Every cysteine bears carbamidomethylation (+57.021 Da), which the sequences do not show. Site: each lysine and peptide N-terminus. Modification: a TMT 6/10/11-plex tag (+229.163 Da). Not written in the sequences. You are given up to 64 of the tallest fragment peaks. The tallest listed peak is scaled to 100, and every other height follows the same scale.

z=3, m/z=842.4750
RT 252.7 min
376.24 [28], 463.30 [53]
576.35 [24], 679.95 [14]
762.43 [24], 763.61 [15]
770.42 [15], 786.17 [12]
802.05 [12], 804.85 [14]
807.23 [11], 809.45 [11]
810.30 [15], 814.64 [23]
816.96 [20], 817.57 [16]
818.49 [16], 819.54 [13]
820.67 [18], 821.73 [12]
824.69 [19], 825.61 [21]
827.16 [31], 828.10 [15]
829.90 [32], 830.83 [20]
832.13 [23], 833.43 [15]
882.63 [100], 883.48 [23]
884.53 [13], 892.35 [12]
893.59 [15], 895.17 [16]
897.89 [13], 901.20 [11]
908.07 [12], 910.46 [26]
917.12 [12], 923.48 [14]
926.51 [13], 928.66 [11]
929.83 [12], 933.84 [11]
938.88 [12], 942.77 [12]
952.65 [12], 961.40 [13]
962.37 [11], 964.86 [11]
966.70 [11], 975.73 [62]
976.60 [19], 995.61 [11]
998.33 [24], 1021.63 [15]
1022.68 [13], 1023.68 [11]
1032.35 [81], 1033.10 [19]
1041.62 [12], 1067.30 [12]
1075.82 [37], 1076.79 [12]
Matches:
1. IGGSILASLSTFQQMWISK (90%)
Modified residues: only the fixed ones | Theoretical neutral mass: 2524.4129 Da | Explained intensity: 41% | Bond coverage: 9 of 18 | Residues the ladder does not order: I1-L6, A7-S8, S10-Q13
Identified fragments: 376.24 y1; 463.30 y2; 576.35 y3; 762.43 y4; 893.59 y5; 1021.63 y6; 770.42 b6; 928.66 b8; 1041.62 b9; 816.96 b14++; 882.63 b15++; 975.73 b16++; 1032.35 b17++; 1075.82 b18++; 763.61 y4 isotope

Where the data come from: Taxon: Rattus norvegicus. Proteins were digested with trypsin. Spectra were acquired by CID fragmentation; the instrument was Orbitrap Fusion Lumos. The fragment scans are low resolution (about ±0.5 m/z).